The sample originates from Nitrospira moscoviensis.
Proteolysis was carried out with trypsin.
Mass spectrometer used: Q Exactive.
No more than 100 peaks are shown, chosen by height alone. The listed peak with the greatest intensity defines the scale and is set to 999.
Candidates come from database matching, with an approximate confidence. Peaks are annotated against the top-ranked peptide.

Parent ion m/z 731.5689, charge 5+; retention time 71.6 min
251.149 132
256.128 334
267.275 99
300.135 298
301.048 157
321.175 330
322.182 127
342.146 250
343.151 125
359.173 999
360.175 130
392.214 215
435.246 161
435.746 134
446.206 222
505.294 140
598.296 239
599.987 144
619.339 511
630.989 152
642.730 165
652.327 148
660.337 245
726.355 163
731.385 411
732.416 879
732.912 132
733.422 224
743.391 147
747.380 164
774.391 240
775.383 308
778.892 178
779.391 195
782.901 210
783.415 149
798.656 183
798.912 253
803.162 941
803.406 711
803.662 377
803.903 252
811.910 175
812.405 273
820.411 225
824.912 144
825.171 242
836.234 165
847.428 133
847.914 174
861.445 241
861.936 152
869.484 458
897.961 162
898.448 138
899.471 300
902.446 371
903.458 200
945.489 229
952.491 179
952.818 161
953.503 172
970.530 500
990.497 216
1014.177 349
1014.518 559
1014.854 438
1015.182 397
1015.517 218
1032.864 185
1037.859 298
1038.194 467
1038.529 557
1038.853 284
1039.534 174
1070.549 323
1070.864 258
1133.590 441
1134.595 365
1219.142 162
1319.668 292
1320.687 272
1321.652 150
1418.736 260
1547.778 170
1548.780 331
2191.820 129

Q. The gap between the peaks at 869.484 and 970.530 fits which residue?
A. Gap: 101.046 | Match: threonine (T) | Residue mass: 101.048

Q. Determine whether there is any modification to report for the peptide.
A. No, none.

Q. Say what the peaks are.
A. y3 (321.175) | y4 (392.214) | y5 (505.294) | y6 (619.339) | y8 (869.484) | y8++ (435.246) | y9 (970.530) | y10 (1133.590) | y11 (1319.668) | y11++ (660.337) | y12 (1418.736) | y13 (1547.778) | y13++ (774.391) | y15++ (899.471) | y15+++ (599.987) | y24+++ (952.491) | y25+++ (990.497) | y26+++ (1014.177) | y27+++ (1037.859) | b3 (359.173) | b4 (446.206) | b3-NH3 (342.146) | internal HI (251.149) | internal SPA (256.128) | y3 M+1 (322.182) | b3-NH3 M+1 (343.151) | b3 M+1 (360.175) | y8++ M+1 (435.746) | y24+++ M+1 (952.818) | y26+++ M+1 (1014.518) | y26+++ M+2 (1014.854) | y26+++ M+3 (1015.182) | y27+++ M+1 (1038.194) | y27+++ M+2 (1038.529) | y10 M+1 (1134.595)

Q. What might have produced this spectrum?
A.
1) NMLSPAANFQARPTKNDHIEVWYTHLNLASSK (0.99)

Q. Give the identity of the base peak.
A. That peak, m/z 359.173, is b3: the first 3 residues (NML), charge 1+.